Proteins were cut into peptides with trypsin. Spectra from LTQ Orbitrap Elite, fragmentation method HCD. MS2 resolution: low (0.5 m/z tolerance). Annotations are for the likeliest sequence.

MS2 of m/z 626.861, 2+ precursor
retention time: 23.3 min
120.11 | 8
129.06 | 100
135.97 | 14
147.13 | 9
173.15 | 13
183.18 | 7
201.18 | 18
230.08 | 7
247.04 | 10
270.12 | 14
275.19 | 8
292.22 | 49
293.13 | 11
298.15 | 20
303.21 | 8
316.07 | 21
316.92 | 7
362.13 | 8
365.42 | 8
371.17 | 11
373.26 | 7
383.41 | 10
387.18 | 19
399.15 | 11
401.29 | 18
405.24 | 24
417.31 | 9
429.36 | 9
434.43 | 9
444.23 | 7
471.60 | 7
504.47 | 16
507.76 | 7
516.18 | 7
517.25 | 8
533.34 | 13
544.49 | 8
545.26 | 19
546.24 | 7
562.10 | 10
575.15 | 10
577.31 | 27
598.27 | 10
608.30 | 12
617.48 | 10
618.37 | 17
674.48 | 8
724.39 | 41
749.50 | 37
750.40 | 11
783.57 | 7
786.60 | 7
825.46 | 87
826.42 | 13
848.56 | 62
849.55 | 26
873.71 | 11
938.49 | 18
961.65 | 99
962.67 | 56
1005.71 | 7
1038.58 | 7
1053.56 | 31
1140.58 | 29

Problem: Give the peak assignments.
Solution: 147.13 (y1); 434.43 (y4); 533.34 (y5); 749.50 (y7); 848.56 (y8); 961.65 (y9); 292.22 (b2); 405.24 (b3); 504.47 (b4); 303.21 (b5(2+)); 1005.71 (b9); 129.06 (y1-18); 230.08 (y2-18); 417.31 (y4-17); 275.19 (b2-17); 750.40 (y7 M+1); 849.55 (y8 M+1); 962.67 (y9 M+1)

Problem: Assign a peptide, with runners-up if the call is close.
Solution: YKIVTDVSVTK
Match confidence: 0.99
Not ruled out: none close

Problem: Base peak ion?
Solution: That peak, m/z 129.06, is y1-18: the last residue (K), charge 1+ after loss of water.